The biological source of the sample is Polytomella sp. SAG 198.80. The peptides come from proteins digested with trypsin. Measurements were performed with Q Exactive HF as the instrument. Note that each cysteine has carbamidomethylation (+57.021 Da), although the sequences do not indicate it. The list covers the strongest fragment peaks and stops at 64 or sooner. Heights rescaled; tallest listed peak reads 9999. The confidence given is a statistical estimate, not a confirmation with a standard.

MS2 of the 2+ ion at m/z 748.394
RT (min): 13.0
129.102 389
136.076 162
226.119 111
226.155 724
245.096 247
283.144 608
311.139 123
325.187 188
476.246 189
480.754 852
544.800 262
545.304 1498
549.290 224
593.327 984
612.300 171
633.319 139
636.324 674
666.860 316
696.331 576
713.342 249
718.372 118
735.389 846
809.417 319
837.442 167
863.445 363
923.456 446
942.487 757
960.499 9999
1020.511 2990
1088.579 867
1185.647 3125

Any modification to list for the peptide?
Nope.

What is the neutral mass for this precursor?
1494.773 Da; that is (m/z − 1.00728) times 2.

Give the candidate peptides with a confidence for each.
1. YFPKPQVSAETTK: very high

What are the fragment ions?
y1-H2O (129.102); imm Y (136.076); int(PQ) (226.119); int(PK) (226.155); a2 (283.144); b2 (311.139); int(PQV) (325.187); y9++ (480.754); y10++ (544.800); y5 (549.290); y11++ (593.327); int(PQVSAE) (612.300); y6 (636.324); y12++ (666.860); y7 (735.389); y8 (863.445); y9-H2O (942.487); y9 (960.499); y11 (1185.647)
Likely interfering peptide: GTAPM[Oxidation]PNIGYGSNAK (2+), giving y5 (476.246); y7 (696.331); y8 (809.417); y9 (923.456); y10 (1020.511)